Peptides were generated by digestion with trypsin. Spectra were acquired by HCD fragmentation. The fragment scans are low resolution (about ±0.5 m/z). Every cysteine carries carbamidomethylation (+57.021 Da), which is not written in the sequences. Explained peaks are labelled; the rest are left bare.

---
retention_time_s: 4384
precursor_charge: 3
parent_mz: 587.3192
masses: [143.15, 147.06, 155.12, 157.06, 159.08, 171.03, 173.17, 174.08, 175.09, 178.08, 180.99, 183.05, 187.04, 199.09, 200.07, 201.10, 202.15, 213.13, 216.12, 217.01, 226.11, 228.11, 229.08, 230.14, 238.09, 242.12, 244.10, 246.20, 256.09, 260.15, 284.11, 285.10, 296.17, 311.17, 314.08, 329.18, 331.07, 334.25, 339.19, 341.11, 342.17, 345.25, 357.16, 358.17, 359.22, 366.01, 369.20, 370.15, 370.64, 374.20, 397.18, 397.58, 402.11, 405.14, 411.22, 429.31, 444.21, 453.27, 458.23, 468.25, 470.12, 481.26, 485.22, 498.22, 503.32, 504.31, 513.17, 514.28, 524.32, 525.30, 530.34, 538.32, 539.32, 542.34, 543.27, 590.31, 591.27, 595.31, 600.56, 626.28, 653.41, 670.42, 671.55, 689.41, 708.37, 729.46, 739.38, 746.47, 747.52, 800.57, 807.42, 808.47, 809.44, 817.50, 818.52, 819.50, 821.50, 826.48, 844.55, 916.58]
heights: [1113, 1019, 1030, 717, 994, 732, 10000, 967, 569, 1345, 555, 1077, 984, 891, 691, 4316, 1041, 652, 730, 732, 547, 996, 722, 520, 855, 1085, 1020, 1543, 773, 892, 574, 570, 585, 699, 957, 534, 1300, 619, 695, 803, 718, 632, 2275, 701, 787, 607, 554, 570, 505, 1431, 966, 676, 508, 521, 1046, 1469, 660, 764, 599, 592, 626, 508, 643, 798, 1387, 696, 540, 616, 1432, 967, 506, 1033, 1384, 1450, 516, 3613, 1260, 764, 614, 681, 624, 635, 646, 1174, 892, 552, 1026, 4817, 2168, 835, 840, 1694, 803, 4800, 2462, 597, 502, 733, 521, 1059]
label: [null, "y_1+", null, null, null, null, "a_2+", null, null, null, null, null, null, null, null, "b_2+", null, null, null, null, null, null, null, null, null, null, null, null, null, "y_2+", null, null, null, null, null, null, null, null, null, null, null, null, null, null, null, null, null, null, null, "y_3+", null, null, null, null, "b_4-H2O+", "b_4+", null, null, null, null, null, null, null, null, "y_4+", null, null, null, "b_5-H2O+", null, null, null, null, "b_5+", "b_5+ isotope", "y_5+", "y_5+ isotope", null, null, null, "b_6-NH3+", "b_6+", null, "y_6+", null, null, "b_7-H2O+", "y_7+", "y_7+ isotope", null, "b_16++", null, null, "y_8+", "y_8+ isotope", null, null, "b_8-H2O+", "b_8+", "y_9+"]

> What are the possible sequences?
TVLDLQSSVAGVSENLK 99%

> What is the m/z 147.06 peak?
The ion y_1+ gives the peak at m/z 147.06; it corresponds to the last residue (K), charge 1+.

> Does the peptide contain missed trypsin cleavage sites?
None.